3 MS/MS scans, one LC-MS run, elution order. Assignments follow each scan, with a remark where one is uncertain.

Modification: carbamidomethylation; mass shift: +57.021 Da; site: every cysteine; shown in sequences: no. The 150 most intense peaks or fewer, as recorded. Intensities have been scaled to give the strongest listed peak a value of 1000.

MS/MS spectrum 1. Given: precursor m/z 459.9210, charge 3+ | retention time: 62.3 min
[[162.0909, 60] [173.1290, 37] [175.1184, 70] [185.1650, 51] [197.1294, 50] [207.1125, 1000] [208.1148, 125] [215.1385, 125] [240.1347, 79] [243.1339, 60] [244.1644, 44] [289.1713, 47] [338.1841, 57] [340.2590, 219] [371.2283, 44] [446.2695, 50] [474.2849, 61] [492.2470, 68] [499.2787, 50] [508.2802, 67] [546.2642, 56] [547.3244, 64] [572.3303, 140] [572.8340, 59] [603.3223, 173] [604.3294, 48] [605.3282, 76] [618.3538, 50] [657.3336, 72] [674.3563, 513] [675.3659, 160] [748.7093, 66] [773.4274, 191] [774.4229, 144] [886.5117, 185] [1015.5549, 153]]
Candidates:
  SFKELVAERNGK (prob. 99%)
Fragment matches:
m/z 474.2849: y4
m/z 603.3223: y5
m/z 674.3563: y6
m/z 773.4274: y7
m/z 886.5117: y8
m/z 1015.5549: y9
m/z 508.2802: y9(2+)
m/z 572.3303: y10(2+)
m/z 492.2470: b4
m/z 605.3282: b5
m/z 657.3336: y6-17
m/z 499.2787: y9-18(2+)
m/z 207.1125: a2
m/z 215.1385: EL-28 internal
m/z 243.1339: EL internal
m/z 371.2283: KEL internal
m/z 208.1148: a2 M+1
m/z 572.8340: y10(2+) M+1
m/z 604.3294: y5 M+1
m/z 675.3659: y6 M+1

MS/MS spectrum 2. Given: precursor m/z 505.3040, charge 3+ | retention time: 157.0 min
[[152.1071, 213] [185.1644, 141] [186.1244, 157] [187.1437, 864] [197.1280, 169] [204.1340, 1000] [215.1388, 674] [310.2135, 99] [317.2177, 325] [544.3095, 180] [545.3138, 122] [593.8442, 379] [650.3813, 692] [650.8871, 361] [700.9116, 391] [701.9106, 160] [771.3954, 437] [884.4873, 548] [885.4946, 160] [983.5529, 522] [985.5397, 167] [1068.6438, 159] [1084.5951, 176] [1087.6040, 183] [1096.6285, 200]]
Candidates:
  LTLVGERLSEVLGK (prob. 90%)
Fragment matches:
m/z 204.1340: y2
m/z 317.2177: y3
m/z 1087.6040: y10
m/z 544.3095: y10(2+)
m/z 593.8442: y11(2+)
m/z 650.3813: y12(2+)
m/z 700.9116: y13(2+)
m/z 215.1388: b2
m/z 186.1244: y2-18
m/z 197.1280: b2-18
m/z 310.2135: b3-18
m/z 187.1437: a2
m/z 650.8871: y12(2+) M+1

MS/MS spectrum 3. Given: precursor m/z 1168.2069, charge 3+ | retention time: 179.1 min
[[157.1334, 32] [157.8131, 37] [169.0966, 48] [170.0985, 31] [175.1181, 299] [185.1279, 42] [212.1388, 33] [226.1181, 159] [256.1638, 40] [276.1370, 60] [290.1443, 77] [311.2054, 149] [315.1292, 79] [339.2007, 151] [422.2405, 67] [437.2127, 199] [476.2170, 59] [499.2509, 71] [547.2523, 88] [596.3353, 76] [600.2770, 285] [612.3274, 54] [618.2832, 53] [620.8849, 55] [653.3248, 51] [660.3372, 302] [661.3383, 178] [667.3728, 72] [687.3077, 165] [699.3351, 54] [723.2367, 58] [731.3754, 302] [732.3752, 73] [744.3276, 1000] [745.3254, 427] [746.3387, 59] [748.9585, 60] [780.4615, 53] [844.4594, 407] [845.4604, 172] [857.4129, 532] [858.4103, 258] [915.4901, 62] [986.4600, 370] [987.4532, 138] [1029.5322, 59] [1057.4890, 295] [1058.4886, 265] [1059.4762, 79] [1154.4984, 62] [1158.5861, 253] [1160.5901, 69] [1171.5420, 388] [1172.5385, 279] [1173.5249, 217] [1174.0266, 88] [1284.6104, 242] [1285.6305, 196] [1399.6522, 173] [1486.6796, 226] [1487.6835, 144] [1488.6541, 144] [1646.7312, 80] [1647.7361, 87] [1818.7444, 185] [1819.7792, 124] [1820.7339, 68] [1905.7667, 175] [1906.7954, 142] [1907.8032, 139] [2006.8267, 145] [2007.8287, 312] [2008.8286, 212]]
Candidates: none found

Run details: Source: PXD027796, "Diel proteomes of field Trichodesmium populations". Sample details: organism: Trichodesmium; material: colonies of mixed morphology; setting: open ocean surface, subtropical Atlantic; extract: SDS protein extract, tryptic digest. Enzyme used for proteolysis: trypsin. Data acquired on Q Exactive HF.